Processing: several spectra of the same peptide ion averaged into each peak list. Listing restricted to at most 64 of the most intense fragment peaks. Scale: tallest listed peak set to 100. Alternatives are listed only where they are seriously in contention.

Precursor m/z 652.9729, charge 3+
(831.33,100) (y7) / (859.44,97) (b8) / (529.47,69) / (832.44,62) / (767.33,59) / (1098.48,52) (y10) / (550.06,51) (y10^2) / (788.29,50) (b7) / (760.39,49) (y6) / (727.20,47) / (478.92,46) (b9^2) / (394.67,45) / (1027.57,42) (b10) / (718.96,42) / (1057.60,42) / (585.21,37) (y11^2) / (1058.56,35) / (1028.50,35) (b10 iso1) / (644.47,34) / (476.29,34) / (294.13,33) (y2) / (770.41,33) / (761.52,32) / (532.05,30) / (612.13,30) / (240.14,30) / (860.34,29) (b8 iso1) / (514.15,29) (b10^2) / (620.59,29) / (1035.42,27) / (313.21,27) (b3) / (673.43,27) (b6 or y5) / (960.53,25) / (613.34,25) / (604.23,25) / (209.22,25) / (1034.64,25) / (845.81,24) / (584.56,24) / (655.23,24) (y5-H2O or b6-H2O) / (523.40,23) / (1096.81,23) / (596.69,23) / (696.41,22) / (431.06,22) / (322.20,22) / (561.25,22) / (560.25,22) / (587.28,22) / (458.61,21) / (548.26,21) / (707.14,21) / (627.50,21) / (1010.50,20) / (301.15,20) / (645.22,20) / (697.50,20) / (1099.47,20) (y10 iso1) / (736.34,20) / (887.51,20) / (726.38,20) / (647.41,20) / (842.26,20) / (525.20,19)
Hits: {"IAQVM[+15.9949]NDAPAVASTDYM[+15.9949]K": "90%"}
Chemical formula: C82H133N21O30S2
Monoisotopic mass: 1955.8969 Da
Protein: Pyruvate dehydrogenase E1 component (aceE, P0AFG8)
Position in protein: 789-806
Protein's organism: Escherichia coli

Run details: The sample under study is from Escherichia coli. Fragmentation was done with HCD. Expect fragment mass errors of up to 0.5 m/z.